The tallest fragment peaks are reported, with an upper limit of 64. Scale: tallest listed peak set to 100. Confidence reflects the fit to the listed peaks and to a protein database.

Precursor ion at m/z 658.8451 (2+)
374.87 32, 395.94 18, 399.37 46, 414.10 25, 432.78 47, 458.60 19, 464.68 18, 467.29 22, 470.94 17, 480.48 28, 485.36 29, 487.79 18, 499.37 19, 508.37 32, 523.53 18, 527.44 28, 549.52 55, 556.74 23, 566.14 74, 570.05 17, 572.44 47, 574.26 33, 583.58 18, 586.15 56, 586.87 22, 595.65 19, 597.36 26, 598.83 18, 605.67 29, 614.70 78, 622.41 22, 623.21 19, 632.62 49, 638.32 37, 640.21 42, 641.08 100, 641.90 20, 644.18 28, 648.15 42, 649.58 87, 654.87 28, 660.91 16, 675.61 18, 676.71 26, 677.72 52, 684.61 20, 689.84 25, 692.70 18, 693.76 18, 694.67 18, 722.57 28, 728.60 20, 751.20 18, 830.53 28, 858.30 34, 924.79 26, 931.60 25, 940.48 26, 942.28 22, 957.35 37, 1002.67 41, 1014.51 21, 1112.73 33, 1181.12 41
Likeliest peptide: AATAAEANEIISR 0.90
Mods: none | Calculated monoisotopic mass: 1315.6732 Da | Precursor mass error: +1.9 ppm | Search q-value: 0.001 | Order not shown by the fragments: A1-A4, E6-A7, N8-I10, I11-R13
Matched peaks:
649.58: parent-H2O++
586.15: b7
1002.67: y9
931.60: y8
942.28: b10

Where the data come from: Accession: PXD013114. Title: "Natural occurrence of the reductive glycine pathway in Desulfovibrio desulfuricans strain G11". The origin of the sample is Desulfovibrio falkowii. Tests whether Desulfovibrio desulfuricans strain G11 fixes CO2 through the reductive glycine pathway. Label-free proteomes of cells grown autotrophically (H2/CO2/sulphate) were compared with cells grown heterotrophically with added acetate (acetate/H2/CO2/sulphate), in biological replicates; only two heterotrophic runs are in this set. Sample details: strain: G11 (DSM 7057); material: cells; medium: heterotrophic (acetate/H2/CO2/sulphate); time: late exponential phase. The peptides result from digestion with trypsin. The spectra come from LTQ Orbitrap, and fragmentation was by CID. Expect fragment mass errors of up to 0.5 m/z.